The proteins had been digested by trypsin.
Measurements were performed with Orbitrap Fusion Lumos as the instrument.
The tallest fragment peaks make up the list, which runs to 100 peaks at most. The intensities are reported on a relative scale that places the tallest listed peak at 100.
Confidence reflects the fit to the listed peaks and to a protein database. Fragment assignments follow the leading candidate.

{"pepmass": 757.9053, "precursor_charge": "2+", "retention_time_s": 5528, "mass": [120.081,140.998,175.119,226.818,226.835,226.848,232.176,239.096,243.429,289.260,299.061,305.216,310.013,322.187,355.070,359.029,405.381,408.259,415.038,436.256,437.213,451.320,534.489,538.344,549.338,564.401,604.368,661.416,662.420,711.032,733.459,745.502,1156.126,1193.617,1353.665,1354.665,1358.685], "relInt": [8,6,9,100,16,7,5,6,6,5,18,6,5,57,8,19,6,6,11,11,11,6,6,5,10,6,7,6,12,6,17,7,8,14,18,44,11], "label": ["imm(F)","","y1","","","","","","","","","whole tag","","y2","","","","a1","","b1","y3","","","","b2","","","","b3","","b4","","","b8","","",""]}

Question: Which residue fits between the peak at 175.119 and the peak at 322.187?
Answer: The gap is 147.068, which matches phenylalanine (F), residue mass 147.068.

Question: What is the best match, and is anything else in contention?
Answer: (tmtpro)-MLLAMVDDFR (confident)

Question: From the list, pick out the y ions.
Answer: y1, y2 and y3.

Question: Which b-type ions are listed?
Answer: b1, b2, b3, b4 and b8.

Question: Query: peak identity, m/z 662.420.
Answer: Peak m/z 662.420 -> b3: the first 3 residues (MLL), charge 1+.

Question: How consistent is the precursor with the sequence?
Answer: Theory gives m/z 757.9052; the error is then +0.2 ppm.